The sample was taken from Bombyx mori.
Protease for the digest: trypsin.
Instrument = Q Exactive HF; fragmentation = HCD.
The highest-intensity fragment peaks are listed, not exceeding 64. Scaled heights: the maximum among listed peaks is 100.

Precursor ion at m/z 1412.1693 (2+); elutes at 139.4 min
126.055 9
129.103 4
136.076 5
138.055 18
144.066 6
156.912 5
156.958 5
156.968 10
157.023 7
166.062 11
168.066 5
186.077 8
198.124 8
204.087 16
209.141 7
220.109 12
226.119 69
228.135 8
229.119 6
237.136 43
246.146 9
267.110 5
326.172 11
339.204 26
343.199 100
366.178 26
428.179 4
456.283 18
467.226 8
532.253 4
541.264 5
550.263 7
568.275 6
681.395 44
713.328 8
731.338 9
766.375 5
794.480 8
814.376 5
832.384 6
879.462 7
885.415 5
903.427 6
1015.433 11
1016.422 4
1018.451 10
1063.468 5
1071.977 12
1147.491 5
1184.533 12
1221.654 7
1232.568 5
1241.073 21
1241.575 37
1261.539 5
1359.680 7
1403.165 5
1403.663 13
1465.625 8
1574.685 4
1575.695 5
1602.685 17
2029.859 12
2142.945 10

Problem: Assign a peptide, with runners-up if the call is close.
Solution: {"VHETTYTADENGFHPSGADIPQLPQV": "near certain, 99%"}

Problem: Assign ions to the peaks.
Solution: 246.146 -> y2, 343.199 -> y3, 456.283 -> y4, 681.395 -> y6, 794.480 -> y7, 1221.654 -> y12, 237.136 -> b2, 366.178 -> b3, 467.226 -> b4, 568.275 -> b5, 731.338 -> b6, 832.384 -> b7, 903.427 -> b8, 1018.451 -> b9, 1147.491 -> b10, 1261.539 -> b11, 1465.625 -> b13, 1602.685 -> b14, 2029.859 -> b19, 1015.433 -> b19++, 2142.945 -> b20, 1071.977 -> b20++, 1184.533 -> b22++, 1241.073 -> b23++, 228.135 -> y2-H2O, 229.119 -> y2-NH3, 326.172 -> y3-NH3, 550.263 -> b5-H2O, 713.328 -> b6-H2O, 814.376 -> b7-H2O, 885.415 -> b8-H2O, 1063.468 -> b20-NH3++, 1232.568 -> b23-NH3++, 209.141 -> a2, 1574.685 -> a14, 1403.165 -> parent-H2O++, 1403.663 -> parent-NH3++, 198.124 -> internal-PQ-CO, 226.119 -> internal-PQ, 267.110 -> internal-HE, 339.204 -> internal-IPQ, 428.179 -> internal-PSGAD, 541.264 -> internal-PSGADI, 136.076 -> immonium Y, 1241.575 -> b23++ 13C, 1575.695 -> a14 13C

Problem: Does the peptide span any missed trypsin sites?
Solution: None were missed.